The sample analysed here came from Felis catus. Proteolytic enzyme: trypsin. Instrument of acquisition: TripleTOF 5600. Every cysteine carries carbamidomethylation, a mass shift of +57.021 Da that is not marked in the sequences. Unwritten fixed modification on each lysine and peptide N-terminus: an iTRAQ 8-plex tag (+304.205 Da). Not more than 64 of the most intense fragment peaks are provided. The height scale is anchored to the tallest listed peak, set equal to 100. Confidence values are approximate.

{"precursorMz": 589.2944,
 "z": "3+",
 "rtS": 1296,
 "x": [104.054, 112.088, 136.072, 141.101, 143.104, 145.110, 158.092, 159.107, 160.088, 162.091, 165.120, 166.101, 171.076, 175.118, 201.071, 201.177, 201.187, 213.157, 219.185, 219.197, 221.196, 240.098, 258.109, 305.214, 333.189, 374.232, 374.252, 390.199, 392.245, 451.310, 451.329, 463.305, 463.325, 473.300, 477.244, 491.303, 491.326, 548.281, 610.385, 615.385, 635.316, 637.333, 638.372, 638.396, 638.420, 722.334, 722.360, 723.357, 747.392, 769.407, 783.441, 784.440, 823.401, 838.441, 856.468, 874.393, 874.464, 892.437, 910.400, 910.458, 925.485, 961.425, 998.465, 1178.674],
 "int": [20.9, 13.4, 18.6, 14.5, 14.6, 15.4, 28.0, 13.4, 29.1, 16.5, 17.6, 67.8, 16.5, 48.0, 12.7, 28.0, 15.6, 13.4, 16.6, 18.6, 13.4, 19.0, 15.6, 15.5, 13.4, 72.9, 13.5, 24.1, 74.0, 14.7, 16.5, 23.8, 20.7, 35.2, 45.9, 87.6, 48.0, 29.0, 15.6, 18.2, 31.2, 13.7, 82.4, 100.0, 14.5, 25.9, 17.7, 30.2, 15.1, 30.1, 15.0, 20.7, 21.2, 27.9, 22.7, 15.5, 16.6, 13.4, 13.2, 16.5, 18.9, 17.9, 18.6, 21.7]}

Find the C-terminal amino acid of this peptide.
R, arginine.

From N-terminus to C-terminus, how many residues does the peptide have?
The peptide has 15 residues.

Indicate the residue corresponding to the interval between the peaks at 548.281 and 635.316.
Delta = 87.035; match: serine (S) (residue mass 87.032).

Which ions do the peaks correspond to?
y(1) 175.12; y(3) 333.19; y(5) 477.24; y(6) 548.28; y(7) 635.32; y(8) 722.33; y(9) 823.40; b(1) 392.25; b(2) 491.30; b(3) 638.37; b(4) 769.41; b(5) 856.47; y(1)-NH3 158.09; b(2)-H2O 473.30; b(5)-H2O 838.44; b(6)-H2O 925.49; a(2) 463.33; a(3) 610.39; immonium M 104.05; immonium R-NH3 112.09; whole tag 305.21

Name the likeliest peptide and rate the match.
SVFMSSTSSASGTGR
How sure: almost certain